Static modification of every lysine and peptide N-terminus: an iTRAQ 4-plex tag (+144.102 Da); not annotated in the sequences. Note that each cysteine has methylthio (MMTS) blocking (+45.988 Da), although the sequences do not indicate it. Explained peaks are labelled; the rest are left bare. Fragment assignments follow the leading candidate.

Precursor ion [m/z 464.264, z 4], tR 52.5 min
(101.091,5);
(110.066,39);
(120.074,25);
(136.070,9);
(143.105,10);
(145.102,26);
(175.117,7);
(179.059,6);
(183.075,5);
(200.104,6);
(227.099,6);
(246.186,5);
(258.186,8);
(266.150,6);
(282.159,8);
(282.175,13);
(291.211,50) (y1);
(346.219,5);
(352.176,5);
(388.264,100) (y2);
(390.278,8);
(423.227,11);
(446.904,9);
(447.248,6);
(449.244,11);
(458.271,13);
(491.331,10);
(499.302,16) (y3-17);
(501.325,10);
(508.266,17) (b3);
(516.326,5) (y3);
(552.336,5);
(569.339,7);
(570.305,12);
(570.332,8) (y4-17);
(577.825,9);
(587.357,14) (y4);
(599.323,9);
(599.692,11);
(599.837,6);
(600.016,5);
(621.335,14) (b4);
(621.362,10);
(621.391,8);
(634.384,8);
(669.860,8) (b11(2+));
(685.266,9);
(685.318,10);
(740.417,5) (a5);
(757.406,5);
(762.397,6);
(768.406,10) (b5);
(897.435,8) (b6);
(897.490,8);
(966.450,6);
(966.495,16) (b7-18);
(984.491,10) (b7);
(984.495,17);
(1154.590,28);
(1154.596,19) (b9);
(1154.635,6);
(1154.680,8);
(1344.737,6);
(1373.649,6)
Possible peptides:
1. HPELFESLGIAQPK - 99%
Calculated monoisotopic mass: 1853.0291 Da
Cleavages seen: 10 of 13
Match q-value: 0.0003
Measured neutral mass: 1853.027 Da

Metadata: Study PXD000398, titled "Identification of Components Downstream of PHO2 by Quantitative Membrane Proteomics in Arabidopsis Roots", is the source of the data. This one is from Arabidopsis thaliana. Experimental condition: material: root; fraction: SCX fraction 48. Proteins were subjected to digestion with trypsin. Note that the instrument was TripleTOF 5600.